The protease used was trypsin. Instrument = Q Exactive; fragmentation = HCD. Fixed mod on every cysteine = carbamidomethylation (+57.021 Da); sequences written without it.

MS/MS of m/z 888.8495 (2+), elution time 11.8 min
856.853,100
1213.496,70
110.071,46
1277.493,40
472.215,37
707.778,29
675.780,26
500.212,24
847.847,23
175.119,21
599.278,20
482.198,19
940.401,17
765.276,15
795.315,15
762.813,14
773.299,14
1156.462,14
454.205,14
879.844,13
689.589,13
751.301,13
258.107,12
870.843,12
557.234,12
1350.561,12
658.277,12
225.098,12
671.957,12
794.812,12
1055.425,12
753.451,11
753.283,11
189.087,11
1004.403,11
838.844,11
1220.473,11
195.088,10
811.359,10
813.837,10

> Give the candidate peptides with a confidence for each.
STSSHGTDEM[+15.9949]ESSSYR
How sure: 0.99
Not ruled out: none close

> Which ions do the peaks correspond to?
175.119 y1, 599.278 y5, 1004.403 y8, 1220.473 y10, 1277.493 y11, 707.778 y12++, 751.301 y13++, 794.812 y14++, 189.087 b2, 500.212 b5, 557.234 b6, 658.277 b7, 773.299 b8, 811.359 y7-CH4SO, 940.401 y8-CH4SO, 1055.425 y9-CH4SO, 1213.496 y11-CH4SO, 1350.561 y12-CH4SO, 675.780 y12-CH4SO++, 762.813 y14-CH4SO++, 258.107 b3-H2O, 482.198 b5-H2O, 472.215 a5, 856.853 precursor-CH4SO++, 879.844 precursor-H2O++, 110.071 immonium H, 795.315 y14++ iso1